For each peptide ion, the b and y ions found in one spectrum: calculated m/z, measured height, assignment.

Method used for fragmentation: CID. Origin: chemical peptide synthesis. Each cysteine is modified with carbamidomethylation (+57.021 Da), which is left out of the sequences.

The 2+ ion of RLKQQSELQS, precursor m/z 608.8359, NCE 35
234.108:78 y2
270.192:156 b2
327.706:78 b5²⁺
347.193:65 y3
371.222:13 b6²⁺
398.287:195 b3
435.743:65 b7²⁺
474.243:182 y8²⁺
476.235:26 y4
492.285:195 b8²⁺
526.346:325 b4
530.785:65 y9²⁺
556.315:1000 b9²⁺
563.267:78 y5
654.405:208 b5
691.326:52 y6
741.437:104 b6
819.384:78 y7
870.479:455 b7
947.479:39 y8
983.563:701 b8

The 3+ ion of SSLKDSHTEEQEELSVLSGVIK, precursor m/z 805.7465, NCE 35
260.197:91 y2
288.155:36 b3
358.239:55 y7²⁺
359.265:73 y3
378.188:36 b7²⁺
401.755:36 y8²⁺
416.250:309 b4
428.712:55 b8²⁺
458.297:73 y9²⁺
493.233:146 b9²⁺
503.319:655 y5
522.819:73 y10²⁺
531.277:164 b5
557.754:455 b10²⁺
587.340:73 y11²⁺
616.403:1000 y6
618.309:164 b6
621.784:545 b11²⁺
651.369:127 y12²⁺
686.305:746 b12²⁺
715.471:727 y7
715.891:309 y13²⁺
750.826:891 b13²⁺
755.368:400 b7
780.412:146 y14²⁺
830.936:109 y15²⁺
850.884:382 b15²⁺
856.416:127 b8
899.465:218 y16²⁺
900.418:727 b16²⁺
915.587:964 y9
942.981:218 y17²⁺
956.960:600 b17²⁺
985.458:382 b9
1000.476:945 b18²⁺
1028.987:182 b19²⁺
1044.630:800 y10
1064.542:273 y19²⁺
1078.521:891 b20²⁺
1114.501:146 b10
1121.084:109 y20²⁺
1135.063:436 b21²⁺
1164.600:91 y21²⁺
1173.672:309 y11
1242.560:127 b11
1301.731:200 y12
1371.602:55 b12
1430.774:109 y13
1559.816:18 y14

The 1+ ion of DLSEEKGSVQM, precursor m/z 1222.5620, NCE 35
445.193:30 b4
521.239:20 y5
574.235:240 b5
649.334:460 y6
702.330:170 b6
759.352:330 b7
778.376:300 y7
846.384:440 b8
907.419:120 y8
945.452:1000 b9
994.451:270 y9
1073.511:650 b10
1107.535:680 y10

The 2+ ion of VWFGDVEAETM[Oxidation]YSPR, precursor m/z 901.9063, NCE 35
272.172:210 y2
286.155:130 b2
359.204:340 y3
433.223:60 b3
490.245:50 b4
522.267:370 y4
599.774:10 y10²⁺
605.272:190 b5
669.302:270 y5
704.340:310 b6
759.332:720 y13²⁺
770.350:700 y6
833.383:350 b7
852.372:100 y14²⁺
970.430:720 y8
1033.463:300 b9
1099.472:1000 y9
1134.510:130 b10
1198.541:310 y10
1281.546:230 b11
1313.568:150 y11
1370.589:410 y12
1444.609:280 b12
1517.658:340 y13
1531.641:450 b13

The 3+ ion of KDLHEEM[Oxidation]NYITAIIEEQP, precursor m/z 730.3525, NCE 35
502.214:20 y4
588.753:30 b9²⁺
615.298:40 y5
623.315:20 b5
645.295:80 b10²⁺
695.819:40 b11²⁺
787.880:190 b13²⁺
844.422:200 b14²⁺
899.393:10 b7
900.467:30 y8
908.943:200 b15²⁺
916.922:30 y15²⁺
973.464:150 y16²⁺
1013.551:20 y9
1030.978:30 y17²⁺
1037.494:1000 b17²⁺

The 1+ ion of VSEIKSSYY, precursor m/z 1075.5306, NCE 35
316.150:40 b3
429.234:160 b4
519.209:10 y4
557.329:90 b5
644.361:260 b6
647.304:300 y5
731.393:230 b7
760.388:260 y6
889.430:60 y7
894.457:1000 b8
976.462:20 y8

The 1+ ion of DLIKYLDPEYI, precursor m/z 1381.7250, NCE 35
470.297:20 b4
521.261:30 y4
633.361:170 b5
746.445:180 b6
861.472:1000 b7
912.435:30 y7
1040.530:90 y8
1087.567:120 b9
1153.614:30 y9
1250.630:350 b10
1266.698:60 y10

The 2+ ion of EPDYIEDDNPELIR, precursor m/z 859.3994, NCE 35
288.203:70 y2
401.287:70 y3
505.193:10 b4
530.330:30 y4
607.307:20 y10²⁺
618.277:50 b5
627.382:510 y5
688.838:30 y11²⁺
741.425:260 y6
746.352:20 y12²⁺
747.320:20 b6
794.878:40 y13²⁺
971.479:420 y8
977.373:30 b8
1091.416:20 b9
1100.522:1000 y9
1213.606:250 y10
1376.669:20 y11
1430.596:10 b12
1491.696:10 y12
1543.680:20 b13